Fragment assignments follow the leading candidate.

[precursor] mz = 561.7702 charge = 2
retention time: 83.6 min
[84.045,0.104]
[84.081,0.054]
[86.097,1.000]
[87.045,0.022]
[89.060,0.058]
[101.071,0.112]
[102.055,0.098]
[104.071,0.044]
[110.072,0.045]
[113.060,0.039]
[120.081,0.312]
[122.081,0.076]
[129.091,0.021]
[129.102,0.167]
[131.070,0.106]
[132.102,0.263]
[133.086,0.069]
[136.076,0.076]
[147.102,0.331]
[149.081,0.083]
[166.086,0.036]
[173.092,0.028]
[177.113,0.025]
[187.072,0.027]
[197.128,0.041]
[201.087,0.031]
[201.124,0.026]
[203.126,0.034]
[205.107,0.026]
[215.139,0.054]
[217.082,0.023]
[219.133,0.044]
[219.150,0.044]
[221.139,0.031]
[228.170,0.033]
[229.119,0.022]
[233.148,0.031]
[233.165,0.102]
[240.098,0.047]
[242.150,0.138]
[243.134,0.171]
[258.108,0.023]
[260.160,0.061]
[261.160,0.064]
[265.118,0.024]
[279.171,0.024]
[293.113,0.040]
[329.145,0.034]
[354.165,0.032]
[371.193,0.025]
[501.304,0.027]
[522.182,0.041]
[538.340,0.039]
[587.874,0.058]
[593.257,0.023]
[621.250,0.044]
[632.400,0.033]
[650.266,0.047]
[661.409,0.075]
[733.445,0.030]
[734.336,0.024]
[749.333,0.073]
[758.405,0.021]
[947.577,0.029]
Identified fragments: 132.102 y1 +L; 260.160 y2 +Q; 293.113 b2 +YE; 522.182 b4 +ND; 621.250 b5 +V; 734.336 b6 +L; 242.150 y2-H2O; 243.134 y2-NH3; 371.193 y3-H2O; 265.118 a2; 593.257 a5; 329.145 NDV internal; 84.045 Imm-E-H2O; 86.097 Imm-L/I; 101.071 Imm-Q; 102.055 Imm-E; 136.076 Imm-Y
Interpretation: YENDVLEQL
Reliability: 0.99
Competing matches: none
Mods: none; Formula: C49H75N11O19; Bond coverage: 6 of 8; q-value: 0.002; Observed mass: 1121.526 Da

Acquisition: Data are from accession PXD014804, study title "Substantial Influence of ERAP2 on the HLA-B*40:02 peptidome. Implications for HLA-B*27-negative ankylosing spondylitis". The origin of the sample is Homo sapiens. Recorded for this sample: strain: HMy2.C1R transfected with HLA-B*40:02; material: B lymphoblastoid cells; extract: HLA class I-bound peptides (W6/32 immunoaffinity, acid elution). Protease treatment was omitted before the peptides were measured. Spectra were acquired by HCD fragmentation; the instrument was Q Exactive.